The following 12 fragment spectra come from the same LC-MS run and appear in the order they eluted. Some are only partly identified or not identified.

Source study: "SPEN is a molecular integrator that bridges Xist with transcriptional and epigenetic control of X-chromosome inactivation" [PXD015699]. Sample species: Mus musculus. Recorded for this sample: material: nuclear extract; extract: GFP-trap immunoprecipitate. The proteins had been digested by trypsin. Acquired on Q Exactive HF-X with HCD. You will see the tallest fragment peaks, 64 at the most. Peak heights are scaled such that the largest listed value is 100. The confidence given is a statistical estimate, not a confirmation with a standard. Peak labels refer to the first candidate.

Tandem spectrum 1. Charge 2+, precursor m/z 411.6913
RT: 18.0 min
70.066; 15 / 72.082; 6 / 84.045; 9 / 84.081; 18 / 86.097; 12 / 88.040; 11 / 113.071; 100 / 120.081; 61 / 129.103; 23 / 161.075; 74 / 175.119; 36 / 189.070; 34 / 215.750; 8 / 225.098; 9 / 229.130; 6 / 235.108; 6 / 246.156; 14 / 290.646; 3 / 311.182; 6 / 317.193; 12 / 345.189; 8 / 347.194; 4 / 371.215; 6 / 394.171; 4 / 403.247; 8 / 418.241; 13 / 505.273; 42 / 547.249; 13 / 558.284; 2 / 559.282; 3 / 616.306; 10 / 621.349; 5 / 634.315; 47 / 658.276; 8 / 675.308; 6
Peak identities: 175.12 [y1 +R], 246.16 [y2 +A], 317.19 [y3 +A], 418.24 [y4 +T], 505.27 [y5 +S], 634.32 [y6 +E], 189.07 [b2 +GM], 229.13 [y2-NH3], 616.31 [y6-H2O], 161.08 [a2], 84.05 [imm(E-H2O)]
Ranked matches:
- GMESTAAR [confident, 99%]
Precursor error: -2.6 ppm
Precursor neutral mass: 821.368 Da

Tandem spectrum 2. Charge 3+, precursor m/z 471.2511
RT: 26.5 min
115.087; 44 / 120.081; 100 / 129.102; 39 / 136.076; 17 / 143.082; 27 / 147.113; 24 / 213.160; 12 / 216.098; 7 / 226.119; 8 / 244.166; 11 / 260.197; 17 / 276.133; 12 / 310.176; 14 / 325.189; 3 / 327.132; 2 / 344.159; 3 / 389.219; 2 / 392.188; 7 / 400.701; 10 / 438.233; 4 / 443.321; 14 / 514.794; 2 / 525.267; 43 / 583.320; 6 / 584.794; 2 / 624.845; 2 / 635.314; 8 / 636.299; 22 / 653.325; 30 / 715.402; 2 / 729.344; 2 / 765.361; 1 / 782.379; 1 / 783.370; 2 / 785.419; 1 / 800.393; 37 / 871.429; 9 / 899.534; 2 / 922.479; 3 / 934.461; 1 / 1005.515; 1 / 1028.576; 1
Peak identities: 147.11 [y1 +K], 244.17 [y2 +P], 899.53 [y8], 1028.58 [y9 +E], 514.79 [y9²⁺], 583.32 [y10²⁺ +H], 389.22 [y10³⁺], 584.79 [b10²⁺], 129.10 [y1-H2O]
Ranked matches:
- VM[Oxidation]HETVRDLAPK [probable, 90%]
Precursor error: +1.8 ppm
Precursor neutral mass: 1410.731 Da

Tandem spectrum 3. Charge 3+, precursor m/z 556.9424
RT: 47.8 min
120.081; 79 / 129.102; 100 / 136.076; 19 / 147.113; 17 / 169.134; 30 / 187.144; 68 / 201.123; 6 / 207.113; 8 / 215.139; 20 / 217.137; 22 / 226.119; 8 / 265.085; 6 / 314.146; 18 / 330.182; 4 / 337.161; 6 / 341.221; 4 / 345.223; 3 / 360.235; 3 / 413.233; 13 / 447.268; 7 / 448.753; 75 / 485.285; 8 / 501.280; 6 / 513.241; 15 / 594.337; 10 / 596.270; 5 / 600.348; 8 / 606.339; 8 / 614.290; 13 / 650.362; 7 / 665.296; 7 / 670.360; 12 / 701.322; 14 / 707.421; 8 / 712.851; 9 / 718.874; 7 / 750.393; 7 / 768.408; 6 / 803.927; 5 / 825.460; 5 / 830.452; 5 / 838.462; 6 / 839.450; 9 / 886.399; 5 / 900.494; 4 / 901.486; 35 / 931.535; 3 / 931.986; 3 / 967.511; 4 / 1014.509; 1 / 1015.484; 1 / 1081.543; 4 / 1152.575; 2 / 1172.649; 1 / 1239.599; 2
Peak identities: 147.11 [y1 +K], 360.24 [y3 +GR], 447.27 [y4 +S], 594.34 [y5 +F], 707.42 [y6 +L], 838.46 [y7 +M], 967.51 [y8 +E], 1081.54 [y9 +N], 1152.58 [y10 +A], 712.85 [y14²⁺], 129.10 [y1-H2O], 217.14 [a2], 120.08 [imm(F)]
Ranked matches:
- IMGGASANEMLFSGRK [confident, 99%]
Precursor error: -4.2 ppm
Precursor neutral mass: 1667.805 Da

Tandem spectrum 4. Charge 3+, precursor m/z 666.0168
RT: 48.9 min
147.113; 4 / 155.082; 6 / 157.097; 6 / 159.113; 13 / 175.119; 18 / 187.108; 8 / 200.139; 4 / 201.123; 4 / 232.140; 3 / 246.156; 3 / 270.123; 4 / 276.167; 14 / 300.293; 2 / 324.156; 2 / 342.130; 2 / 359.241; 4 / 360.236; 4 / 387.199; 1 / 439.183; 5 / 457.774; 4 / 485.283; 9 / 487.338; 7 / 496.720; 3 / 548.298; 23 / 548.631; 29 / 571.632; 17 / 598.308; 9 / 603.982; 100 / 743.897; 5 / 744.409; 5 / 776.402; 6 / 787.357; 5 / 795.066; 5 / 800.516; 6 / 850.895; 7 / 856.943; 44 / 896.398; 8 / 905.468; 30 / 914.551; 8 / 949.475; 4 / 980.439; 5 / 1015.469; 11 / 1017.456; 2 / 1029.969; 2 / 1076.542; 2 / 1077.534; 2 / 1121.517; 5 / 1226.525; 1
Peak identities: 175.12 [y1 +R], 246.16 [y2 +A], 359.24 [y3 +L], 487.34 [y4 +K], 914.55 [y8], 457.77 [y8²⁺], 743.90 [y13²⁺], 856.94 [y15²⁺ +PE], 571.63 [y15³⁺], 905.47 [y16²⁺ +P], 603.98 [y16³⁺], 187.11 [b2 +VS], 159.11 [a2], 324.16 [internal PPE], 342.13 [internal PED], 439.18 [internal PPED]
Ranked matches:
- VSPPEDEEAKNLAEKLAR [probable, 90%]
Precursor error: +0.6 ppm
Precursor neutral mass: 1995.029 Da

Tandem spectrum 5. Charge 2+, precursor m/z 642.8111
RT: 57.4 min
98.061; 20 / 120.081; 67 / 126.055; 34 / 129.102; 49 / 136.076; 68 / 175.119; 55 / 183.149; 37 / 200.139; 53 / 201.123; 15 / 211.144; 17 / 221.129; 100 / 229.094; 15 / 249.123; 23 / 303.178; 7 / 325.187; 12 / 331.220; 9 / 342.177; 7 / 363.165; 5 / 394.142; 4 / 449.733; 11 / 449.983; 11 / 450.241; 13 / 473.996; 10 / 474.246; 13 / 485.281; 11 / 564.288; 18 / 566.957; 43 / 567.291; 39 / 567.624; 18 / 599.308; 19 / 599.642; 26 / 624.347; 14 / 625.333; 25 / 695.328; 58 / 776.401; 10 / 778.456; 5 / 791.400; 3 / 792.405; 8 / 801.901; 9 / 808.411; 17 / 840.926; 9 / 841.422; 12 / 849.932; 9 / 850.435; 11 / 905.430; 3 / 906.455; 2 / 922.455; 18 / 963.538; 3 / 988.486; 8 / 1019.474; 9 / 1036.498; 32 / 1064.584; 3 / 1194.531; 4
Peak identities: 175.12 [y1 +R], 303.18 [y2 +Q], 450.24 [y3 +F], 564.29 [y4 +N], 695.33 [y5 +M], 808.41 [y6 +I], 922.46 [y7 +N], 1036.50 [y8 +N], 249.12 [b2 +TF], 363.17 [b3 +N], 905.43 [y7-NH3], 1019.47 [y8-NH3], 221.13 [a2], 342.18 [internal NNI], 120.08 [imm(F)]
Ranked matches:
- TFNNIMNFQR [confident, 99%]
Precursor error: -0.3 ppm
Precursor neutral mass: 1283.608 Da

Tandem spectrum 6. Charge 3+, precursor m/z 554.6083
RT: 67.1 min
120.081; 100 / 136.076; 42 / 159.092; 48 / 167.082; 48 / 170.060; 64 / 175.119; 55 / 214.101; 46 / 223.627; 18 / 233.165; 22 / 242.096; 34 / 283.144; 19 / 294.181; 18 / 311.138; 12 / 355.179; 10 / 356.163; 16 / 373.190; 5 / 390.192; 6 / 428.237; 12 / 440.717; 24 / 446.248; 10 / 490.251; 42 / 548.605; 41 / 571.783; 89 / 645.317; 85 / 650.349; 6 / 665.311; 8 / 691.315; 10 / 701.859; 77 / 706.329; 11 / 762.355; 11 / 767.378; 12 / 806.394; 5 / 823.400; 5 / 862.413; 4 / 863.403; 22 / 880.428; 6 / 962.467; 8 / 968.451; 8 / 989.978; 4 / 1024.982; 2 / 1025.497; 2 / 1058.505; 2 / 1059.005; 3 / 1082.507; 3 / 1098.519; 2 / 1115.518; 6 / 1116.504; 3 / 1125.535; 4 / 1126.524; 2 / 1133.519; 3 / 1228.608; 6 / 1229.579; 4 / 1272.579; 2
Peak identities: 175.12 [y1 +R], 446.25 [y3 +RD], 223.63 [y3²⁺], 390.19 [y6²⁺ +AFD], 880.43 [y7 +T], 440.72 [y7²⁺], 490.25 [y8²⁺ +V], 571.78 [y9²⁺ +Y], 645.32 [y10²⁺ +F], 701.86 [y11²⁺ +L], 767.38 [y12²⁺ +M], 373.19 [b3 +QML], 428.24 [y3-H2O], 691.32 [y5-NH3], 762.36 [y6-NH3], 862.41 [y7-H2O], 863.40 [y7-NH3], 962.47 [y8-NH3], 1125.54 [y9-NH3], 242.10 [b2-H2O], 355.18 [b3-H2O], 356.16 [b3-NH3], 665.31 [b5-H2O], 548.61 [parent-H2O³⁺], 283.14 [internal FY-CO], 311.14 [internal FY], 120.08 [imm(F)], 136.08 [imm(Y)]
Ranked matches:
- QMLFYVTAFDRDR [confident, 99%]
Precursor error: -0.1 ppm
Precursor neutral mass: 1660.803 Da

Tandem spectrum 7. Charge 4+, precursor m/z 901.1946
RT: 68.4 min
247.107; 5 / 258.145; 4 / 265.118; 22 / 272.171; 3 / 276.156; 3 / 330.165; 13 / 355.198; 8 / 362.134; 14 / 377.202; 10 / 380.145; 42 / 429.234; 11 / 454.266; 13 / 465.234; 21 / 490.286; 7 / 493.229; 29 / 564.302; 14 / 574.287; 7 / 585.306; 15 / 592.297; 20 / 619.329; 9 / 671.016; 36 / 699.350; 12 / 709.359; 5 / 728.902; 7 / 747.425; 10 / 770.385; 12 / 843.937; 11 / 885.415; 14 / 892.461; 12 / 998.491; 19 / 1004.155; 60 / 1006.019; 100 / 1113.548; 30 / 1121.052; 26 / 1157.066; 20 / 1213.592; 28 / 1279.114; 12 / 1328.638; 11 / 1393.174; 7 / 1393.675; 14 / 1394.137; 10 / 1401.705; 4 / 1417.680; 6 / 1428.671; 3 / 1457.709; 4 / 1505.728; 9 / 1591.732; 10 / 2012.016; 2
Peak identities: 276.16 [y2 +EK], 377.20 [y3 +T], 490.29 [y4 +I], 619.33 [y5 +E], 747.43 [y6 +K], 1401.71 [y12], 1006.02 [y17²⁺], 671.02 [y17³⁺], 709.36 [y18³⁺ +D], 1121.05 [y19²⁺ +D], 1213.59 [y21²⁺ +NA], 1279.11 [y22²⁺ +M], 1328.64 [y23²⁺ +V], 1393.17 [y24²⁺ +E], 1505.73 [y26²⁺ +PK], 1004.16 [y26³⁺], 265.12 [b2 +YT], 380.15 [b3 +D], 493.23 [b4 +L], 592.30 [b5 +V], 1591.73 [b14], 258.15 [y2-H2O], 247.11 [b2-H2O], 362.13 [b3-H2O], 574.29 [b5-H2O], 465.23 [b8-NH3²⁺], 564.30 [a5], 330.17 [internal TDL], 355.20 [internal PKE], 429.23 [internal TDLV], 454.27 [internal VPKE], 585.31 [internal PKEVM], 699.35 [internal PKEVMN], 1393.68 [y24²⁺ 13C]
Ranked matches:
- YTDLVPKEVMNADDPDLQRPDEEAIKEITEK [confident, 99%]
Precursor error: -0.3 ppm
Precursor neutral mass: 3600.749 Da

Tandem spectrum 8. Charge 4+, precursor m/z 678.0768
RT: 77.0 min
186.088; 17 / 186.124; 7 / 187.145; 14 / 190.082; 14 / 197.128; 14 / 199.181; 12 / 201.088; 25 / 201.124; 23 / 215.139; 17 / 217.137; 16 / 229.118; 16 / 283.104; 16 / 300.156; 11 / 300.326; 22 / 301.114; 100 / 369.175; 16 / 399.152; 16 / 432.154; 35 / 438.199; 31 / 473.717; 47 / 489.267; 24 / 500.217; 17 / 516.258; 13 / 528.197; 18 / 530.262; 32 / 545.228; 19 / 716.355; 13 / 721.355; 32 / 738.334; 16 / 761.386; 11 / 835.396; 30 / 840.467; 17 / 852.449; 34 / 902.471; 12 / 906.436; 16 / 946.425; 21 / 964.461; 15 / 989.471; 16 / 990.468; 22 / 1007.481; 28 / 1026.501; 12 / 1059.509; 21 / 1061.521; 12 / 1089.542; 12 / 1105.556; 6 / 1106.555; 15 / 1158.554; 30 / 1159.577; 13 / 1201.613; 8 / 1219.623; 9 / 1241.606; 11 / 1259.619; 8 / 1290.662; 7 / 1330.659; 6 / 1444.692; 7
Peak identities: 489.27 [y4], 721.36 [y6 +TM], 835.40 [y7 +N], 906.44 [y8 +A], 1007.48 [y9 +T], 1106.56 [y10 +V], 1219.62 [y11 +L], 1290.66 [y12 +A], 301.11 [b3 +DGQ], 432.15 [b4 +M], 545.23 [b5 +L], 989.47 [y9-H2O], 990.47 [y9-NH3], 1201.61 [y11-H2O], 283.10 [b3-H2O], 399.15 [internal PGED], 528.20 [internal PGEDE]
Ranked matches:
- DGQMLPGEDEPLHALVTANTMENVK [probable, 90%]
Precursor error: -0.2 ppm
Precursor neutral mass: 2708.278 Da

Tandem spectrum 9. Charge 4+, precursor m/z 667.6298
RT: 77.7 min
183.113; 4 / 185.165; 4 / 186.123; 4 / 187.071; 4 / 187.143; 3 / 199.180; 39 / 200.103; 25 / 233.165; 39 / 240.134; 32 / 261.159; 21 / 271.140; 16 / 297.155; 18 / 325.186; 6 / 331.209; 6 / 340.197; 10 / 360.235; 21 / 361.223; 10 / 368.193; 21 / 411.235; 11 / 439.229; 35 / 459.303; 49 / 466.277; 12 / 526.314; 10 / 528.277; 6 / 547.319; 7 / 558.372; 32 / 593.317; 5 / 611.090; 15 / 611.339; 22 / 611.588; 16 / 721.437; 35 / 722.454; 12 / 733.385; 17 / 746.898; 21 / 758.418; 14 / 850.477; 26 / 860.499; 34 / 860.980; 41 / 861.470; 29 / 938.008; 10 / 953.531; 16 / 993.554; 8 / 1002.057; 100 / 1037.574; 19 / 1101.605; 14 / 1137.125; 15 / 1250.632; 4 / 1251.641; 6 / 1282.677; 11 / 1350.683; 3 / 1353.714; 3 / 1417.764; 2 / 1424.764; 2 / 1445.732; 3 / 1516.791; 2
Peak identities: 360.24 [y3 +GRK], 459.30 [y4 +V], 558.37 [y5 +V], 721.44 [y6 +Y], 361.22 [y6²⁺], 850.48 [y7 +E], 860.50 [y15²⁺], 953.53 [y17²⁺ +GE], 1002.06 [y18²⁺ +P], 1037.57 [y19²⁺ +A], 1101.61 [y21²⁺ +GA], 1137.13 [y22²⁺ +A], 758.42 [y22³⁺], 611.09 [y24⁴⁺ +PA], 466.28 [y8-H2O²⁺], 199.18 [a2], 187.07 [internal GE], 200.10 [internal AAG], 240.13 [internal PAA], 271.14 [internal AAGA], 297.16 [internal PAAG], 368.19 [internal PAAGA], 439.23 [internal PAAGAA], 611.34 [y24⁴⁺ 13C], 611.59 [y24⁴⁺ 13C2]
Ranked matches:
- LLPAAGAAPGEPYRLLAGVEYVVGRK [probable, 90%]
Precursor error: -0.3 ppm
Precursor neutral mass: 2666.490 Da

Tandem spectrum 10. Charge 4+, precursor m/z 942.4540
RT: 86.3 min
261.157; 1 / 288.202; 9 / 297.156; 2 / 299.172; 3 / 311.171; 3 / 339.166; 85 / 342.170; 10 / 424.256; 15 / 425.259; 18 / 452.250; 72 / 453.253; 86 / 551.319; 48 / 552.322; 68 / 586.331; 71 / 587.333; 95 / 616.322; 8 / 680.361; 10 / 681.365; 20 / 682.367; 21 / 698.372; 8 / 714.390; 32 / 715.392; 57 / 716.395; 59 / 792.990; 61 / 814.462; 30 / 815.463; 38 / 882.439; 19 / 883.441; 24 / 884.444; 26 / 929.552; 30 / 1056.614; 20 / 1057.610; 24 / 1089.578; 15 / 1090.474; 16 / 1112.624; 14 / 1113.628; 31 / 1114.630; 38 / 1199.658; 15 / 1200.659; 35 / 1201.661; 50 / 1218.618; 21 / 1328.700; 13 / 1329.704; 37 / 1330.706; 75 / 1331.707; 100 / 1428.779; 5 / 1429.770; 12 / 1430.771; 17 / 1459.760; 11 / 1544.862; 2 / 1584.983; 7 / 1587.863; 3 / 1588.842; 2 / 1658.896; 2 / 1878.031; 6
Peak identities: 288.20 [y2 +LR], 1089.58 [y9], 1218.62 [y10 +E], 1331.71 [y11 +I], 1459.76 [y12 +Q], 1587.86 [y13 +K], 1658.90 [y14 +A], 1090.47 [b20²⁺]
Ranked matches:
- RTFSYDEIHGQDSGAEDSIAKQIESLETELELR [possible, 60%]
Precursor neutral mass: 3765.787 Da

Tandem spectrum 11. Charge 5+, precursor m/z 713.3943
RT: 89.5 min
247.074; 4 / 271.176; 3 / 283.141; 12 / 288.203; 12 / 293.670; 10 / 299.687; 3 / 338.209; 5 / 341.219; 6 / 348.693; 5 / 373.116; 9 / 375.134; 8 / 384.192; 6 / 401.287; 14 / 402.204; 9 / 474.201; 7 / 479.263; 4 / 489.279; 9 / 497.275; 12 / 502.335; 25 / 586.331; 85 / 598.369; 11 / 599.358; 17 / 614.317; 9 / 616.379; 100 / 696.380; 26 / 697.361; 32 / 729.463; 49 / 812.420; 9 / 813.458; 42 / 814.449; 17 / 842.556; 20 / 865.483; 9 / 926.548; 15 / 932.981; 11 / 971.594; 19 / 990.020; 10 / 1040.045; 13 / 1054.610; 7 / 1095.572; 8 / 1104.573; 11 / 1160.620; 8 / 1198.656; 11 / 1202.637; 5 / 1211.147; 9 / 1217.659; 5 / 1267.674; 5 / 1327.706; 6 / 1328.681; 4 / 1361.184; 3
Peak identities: 288.20 [y2 +LR], 401.29 [y3 +L], 502.34 [y4 +T], 616.38 [y5 +N], 729.46 [y6 +L], 842.56 [y7 +L], 971.59 [y8 +E], 402.20 [b4], 271.18 [y2-NH3], 598.37 [y5-H2O], 599.36 [y5-NH3], 299.69 [y5-H2O²⁺], 283.14 [b3-H2O], 384.19 [b4-H2O], 497.28 [b5-H2O], 341.22 [internal LLN]
Ranked matches:
- ATQTLQTLGEAQSKGEHQKELSILELLNTLLR [probable, 90%]
Precursor error: -0.4 ppm
Precursor neutral mass: 3561.935 Da

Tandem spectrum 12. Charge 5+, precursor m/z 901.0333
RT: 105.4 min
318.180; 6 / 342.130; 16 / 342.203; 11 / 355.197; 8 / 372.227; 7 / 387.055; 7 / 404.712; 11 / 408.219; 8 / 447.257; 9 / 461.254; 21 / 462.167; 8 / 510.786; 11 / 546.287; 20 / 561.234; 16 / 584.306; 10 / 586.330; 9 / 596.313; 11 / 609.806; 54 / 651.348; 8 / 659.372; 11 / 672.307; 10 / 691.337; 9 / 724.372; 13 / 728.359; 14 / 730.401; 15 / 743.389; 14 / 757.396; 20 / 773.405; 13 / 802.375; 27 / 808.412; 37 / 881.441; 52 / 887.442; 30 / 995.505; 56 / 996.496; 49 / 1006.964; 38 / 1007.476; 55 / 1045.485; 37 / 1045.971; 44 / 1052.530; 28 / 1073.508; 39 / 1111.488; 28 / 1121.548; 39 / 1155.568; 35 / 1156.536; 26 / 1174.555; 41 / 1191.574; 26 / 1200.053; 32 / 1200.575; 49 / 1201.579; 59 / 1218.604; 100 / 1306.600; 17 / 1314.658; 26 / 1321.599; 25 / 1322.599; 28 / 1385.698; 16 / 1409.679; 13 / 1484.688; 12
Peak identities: 372.23 [y3 +QPK], 596.31 [y5 +SH], 724.37 [y6 +Q], 887.44 [y7 +Y], 1073.51 [y8 +W], 1201.58 [y9 +Q], 1314.66 [y10 +I], 1385.70 [y11 +A], 881.44 [y14²⁺ +FTQ], 995.51 [y16²⁺ +EV], 808.41 [b8], 404.71 [b8²⁺], 461.25 [b9²⁺ +L], 510.79 [b10²⁺ +V], 1006.96 [b18²⁺], 1200.05 [b22²⁺], 355.20 [y3-NH3], 342.20 [internal IEV]
Ranked matches:
- HKPGMVSALVTMYSHEEDIDSAIEVFTQAIQWYQSHQPK [probable, 90%]
Precursor error: -4.8 ppm
Precursor neutral mass: 4500.130 Da
Probably co-isolated: LMSDPDSSIIDFYPEDFAIDLNGK, 3+, precursor 901.42. Ions: 318.18 [y3], 546.29 [y5], 659.37 [y6], 1121.55 [y10], 1218.60 [y11], 1321.60 [b12]